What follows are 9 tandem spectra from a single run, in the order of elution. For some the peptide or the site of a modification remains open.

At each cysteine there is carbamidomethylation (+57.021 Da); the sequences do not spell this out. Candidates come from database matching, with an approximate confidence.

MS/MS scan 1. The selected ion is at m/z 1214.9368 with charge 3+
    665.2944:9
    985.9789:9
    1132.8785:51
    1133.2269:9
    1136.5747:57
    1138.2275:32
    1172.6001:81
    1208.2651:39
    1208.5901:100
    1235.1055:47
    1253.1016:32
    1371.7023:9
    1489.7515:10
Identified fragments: 1172.6001 is y12; 1371.7023 is y15; 1253.1016 is y25++; 1138.2275 is y36+++; 665.2944 is b8; 1136.5747 is b13; 985.9789 is b20++; 1235.1055 is b26++; 1208.2651 is precursor-H2O+++; 1208.5901 is precursor-NH3+++
Ranking:
- LDGGGGHAGTSILPEHIKDDGELGAAPHSFSTAGAAVK as its M+2 isotope (toss-up)

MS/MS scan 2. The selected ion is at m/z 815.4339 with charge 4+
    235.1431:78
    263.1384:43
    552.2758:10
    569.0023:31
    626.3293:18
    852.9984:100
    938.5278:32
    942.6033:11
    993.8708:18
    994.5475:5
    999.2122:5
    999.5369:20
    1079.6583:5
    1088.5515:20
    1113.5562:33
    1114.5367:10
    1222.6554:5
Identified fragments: 942.6033 is y9; 1079.6583 is y10; 852.9984 is y16++; 569.0023 is y16+++; 938.5278 is y18++; 1222.6554 is y23++; 999.2122 is y28+++; 263.1384 is b2; 235.1431 is a2
Ranking:
- VYLEAHTPLDDQGNPSVVDKHTAVINALLK as its M+1 isotope (toss-up)

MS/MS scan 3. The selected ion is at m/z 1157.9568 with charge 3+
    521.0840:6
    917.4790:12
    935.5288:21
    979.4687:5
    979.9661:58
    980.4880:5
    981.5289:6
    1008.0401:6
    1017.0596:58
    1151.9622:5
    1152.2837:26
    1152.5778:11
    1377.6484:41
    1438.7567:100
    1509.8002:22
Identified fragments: 1438.7567 is y12; 1509.8002 is y13; 917.4790 is b17++; 981.5289 is b18++; 1017.0596 is b19++; 1008.0401 is b19-H2O++; 1151.9622 is precursor-NH3+++
Ranking:
- VKLSTNHGDIVLQLDAEKAPLTTENFVQYVK as its M+1 isotope (toss-up)

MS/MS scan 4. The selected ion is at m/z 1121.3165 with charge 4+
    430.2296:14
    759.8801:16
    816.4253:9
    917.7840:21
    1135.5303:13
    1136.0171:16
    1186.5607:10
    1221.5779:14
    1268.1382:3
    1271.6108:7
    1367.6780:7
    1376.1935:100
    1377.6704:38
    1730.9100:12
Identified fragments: 430.2296 is y4; 1135.5303 is y18++; 1221.5779 is y20++; 917.7840 is y23+++; 759.8801 is b13++; 816.4253 is b14++; 1730.9100 is b15
Ranking:
- FINTMTQKPTVEQLVPLVATPDQDLKHHWDYLYEPDAK as its M+1 isotope (toss-up)

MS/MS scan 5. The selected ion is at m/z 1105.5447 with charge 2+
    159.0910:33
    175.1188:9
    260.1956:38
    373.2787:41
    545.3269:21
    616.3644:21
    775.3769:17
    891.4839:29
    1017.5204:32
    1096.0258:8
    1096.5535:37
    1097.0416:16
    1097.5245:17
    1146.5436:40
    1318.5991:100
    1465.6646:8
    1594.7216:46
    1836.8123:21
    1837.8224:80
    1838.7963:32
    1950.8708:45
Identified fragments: 260.1956 is y2; 373.2787 is y3; 545.3269 is y5; 616.3644 is y6; 891.4839 is y8; 775.3769 is b6; 1017.5204 is b8; 1146.5436 is b9; 1318.5991 is b11; 1465.6646 is b12; 1836.8123 is b16; 1096.0258 is precursor-H2O++; 159.0910 is immonium W; 1837.8224 is b16 isotope
Ranking:
- GVWEFRLEEGDFQAGDLIK as its M+1 isotope (toss-up)
- GVWEFRLEEGDFQ(+0.98)AGDLIK (long shot)
The 1 Da shift has two readings: isotope or deamidation.
Protein's organism: Pseudomonas putida

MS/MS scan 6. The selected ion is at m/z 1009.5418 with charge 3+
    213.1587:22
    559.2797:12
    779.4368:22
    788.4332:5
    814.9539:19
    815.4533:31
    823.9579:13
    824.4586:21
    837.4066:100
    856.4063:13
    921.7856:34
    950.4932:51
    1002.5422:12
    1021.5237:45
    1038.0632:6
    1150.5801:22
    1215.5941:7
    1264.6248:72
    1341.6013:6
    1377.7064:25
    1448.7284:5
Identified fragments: 837.4066 is y7; 950.4932 is y8; 1021.5237 is y9; 1150.5801 is y10; 1264.6248 is y11; 1377.7064 is y12; 1448.7284 is y13; 213.1587 is b2; 788.4332 is b15++; 823.9579 is b16++; 779.4368 is b15-H2O++; 814.9539 is b16-H2O++; 815.4533 is b16-NH3++; 1002.5422 is precursor-H2O+++; 824.4586 is b16++ isotope
Ranking:
- IVLEKPIGHSLESATAINEAIGTVFEER as its M+3 isotope (very likely)
Modifications: none; Formula: C134H219N35O44; Calculated mass: 3022.5975 Da; Matched intensity: 86%; Protein's organism: Pseudomonas putida

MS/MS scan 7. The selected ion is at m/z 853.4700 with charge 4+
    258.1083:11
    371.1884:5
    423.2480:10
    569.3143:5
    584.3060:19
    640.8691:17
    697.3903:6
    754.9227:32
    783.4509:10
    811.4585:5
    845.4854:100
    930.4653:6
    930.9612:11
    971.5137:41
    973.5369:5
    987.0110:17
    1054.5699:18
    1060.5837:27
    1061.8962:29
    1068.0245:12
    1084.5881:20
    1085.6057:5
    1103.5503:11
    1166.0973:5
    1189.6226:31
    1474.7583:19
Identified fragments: 845.4854 is y7; 423.2480 is y7++; 973.5369 is y8; 1060.5837 is y9; 1189.6226 is y10; 1474.7583 is y13; 640.8691 is b13++; 754.9227 is b15++; 811.4585 is b16++; 1054.5699 is b22++
Ranking:
- RIIKGAGDADVALVEIGGTVGDIESQPFLEAIR as its M+1 isotope (very likely)
Modifications: none; Formula: C150H249N41O49; Calculated mass: 3408.8253 Da; Matched intensity: 55%; Protein's organism: Pseudomonas putida

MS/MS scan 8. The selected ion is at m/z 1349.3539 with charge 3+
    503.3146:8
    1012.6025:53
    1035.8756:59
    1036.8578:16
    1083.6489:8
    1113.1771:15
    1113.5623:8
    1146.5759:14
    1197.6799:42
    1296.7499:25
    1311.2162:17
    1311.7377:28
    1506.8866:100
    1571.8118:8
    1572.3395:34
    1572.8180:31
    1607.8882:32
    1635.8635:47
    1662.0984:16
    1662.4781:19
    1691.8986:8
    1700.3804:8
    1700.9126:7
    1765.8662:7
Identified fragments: 503.3146 is y5; 1012.6025 is y10; 1083.6489 is y11; 1197.6799 is y12; 1296.7499 is y13; 1506.8866 is y15; 1311.2162 is y27++; 1635.8635 is y33++
Ranking:
- LSADEMQGACFTISSLGHIGGTGFTPIVNAPEVAILGVSK as its M+1 isotope (toss-up)

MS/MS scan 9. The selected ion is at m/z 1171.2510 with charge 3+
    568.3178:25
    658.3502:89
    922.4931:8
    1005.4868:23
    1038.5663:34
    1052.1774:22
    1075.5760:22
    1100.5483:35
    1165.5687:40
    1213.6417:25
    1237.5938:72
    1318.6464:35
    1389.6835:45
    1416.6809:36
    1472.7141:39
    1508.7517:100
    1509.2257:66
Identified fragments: 1075.5760 is y9; 1318.6464 is y11; 1389.6835 is y12; 1237.5938 is y22++; 1472.7141 is y26++; 568.3178 is b5; 1038.5663 is b9; 1005.4868 is b18++; 1508.7517 is b27++; 1165.5687 is precursor-NH3+++
Ranking:
- VLFHALEEVGYSEQHAQALANEGFEVFLHAR (toss-up)

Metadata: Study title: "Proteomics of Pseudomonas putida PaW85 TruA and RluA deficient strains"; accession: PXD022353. The material is from Pseudomonas putida KT2440. The digestion used trypsin. Analysis was carried out on LTQ Orbitrap XL.